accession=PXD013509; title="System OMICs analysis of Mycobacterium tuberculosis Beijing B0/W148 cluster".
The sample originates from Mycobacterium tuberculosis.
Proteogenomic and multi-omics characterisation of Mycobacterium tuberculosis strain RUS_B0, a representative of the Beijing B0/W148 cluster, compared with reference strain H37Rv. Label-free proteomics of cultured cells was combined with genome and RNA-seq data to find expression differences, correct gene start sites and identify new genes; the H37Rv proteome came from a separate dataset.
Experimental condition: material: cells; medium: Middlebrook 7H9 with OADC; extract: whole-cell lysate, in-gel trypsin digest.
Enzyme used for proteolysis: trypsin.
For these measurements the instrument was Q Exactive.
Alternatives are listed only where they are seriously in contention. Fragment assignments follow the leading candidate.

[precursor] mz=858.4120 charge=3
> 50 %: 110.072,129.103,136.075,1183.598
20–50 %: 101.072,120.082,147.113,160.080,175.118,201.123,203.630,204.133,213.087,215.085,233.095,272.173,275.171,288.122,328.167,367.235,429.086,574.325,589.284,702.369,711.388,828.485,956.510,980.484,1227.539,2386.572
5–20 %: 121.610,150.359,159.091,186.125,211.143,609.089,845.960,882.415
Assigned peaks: 147.113 is y(1); 204.133 is y(2); 275.171 is y(3); 574.325 is y(6); 711.388 is y(7); 1183.598 is y(11); 233.095 is b(2); 589.284 is b(5); 1227.539 is b(11); 129.103 is y(1)-H2O; 186.125 is y(2)-H2O; 215.085 is b(2)-H2O; 328.167 is b(3)-H2O; 213.087 is int. PD; 101.072 is imm. Q; 110.072 is imm. H; 120.082 is imm. F; 136.075 is imm. Y; 159.091 is imm. W
Candidates:
1. MTIWGNHSATQYPDLFHAEVAGK [90%]
Modified residues: none
Theoretical neutral mass: 2572.2169 Da
Error: -1.1 ppm
Matched intensity: 61%
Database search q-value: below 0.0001
Order not shown by the fragments: M1-T2, I3-G5, N6-Q11, P13-F16, A18-V20